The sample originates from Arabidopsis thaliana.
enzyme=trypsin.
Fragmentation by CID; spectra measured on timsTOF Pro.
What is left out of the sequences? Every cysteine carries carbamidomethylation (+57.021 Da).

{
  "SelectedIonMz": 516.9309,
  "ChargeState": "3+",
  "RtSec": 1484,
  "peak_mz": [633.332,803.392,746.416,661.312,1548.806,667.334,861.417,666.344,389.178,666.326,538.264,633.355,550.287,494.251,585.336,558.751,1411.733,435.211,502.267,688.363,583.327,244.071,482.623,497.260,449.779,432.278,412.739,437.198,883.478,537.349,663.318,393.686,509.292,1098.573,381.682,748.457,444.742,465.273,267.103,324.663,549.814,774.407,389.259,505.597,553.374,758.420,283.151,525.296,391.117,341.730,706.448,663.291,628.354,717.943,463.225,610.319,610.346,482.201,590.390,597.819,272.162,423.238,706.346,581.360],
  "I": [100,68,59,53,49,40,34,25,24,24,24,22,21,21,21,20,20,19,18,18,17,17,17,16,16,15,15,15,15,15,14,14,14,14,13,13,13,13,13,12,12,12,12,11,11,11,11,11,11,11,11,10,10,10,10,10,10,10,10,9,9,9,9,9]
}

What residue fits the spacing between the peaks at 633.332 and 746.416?
The separation is 113.084, consistent with leucine or isoleucine (L/I) at residue mass 113.084.

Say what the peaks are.
* 633.332 = y5
* 746.416 = y6
* 883.478 = y7
* 1098.573 = y9
* 1411.733 = y12
* 666.326 = b6
* 803.392 = b7
* 597.819 = y10-NH3^2+
* 324.663 = b6-H2O^2+
* 393.686 = b7-NH3^2+
* 1548.806 = p

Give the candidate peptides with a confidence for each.
HEALSQHISELER [99%]

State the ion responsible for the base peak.
It is y5 at m/z 633.332: the last 5 residues (SELER), charge 1+.

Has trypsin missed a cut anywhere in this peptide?
No missed cleavages.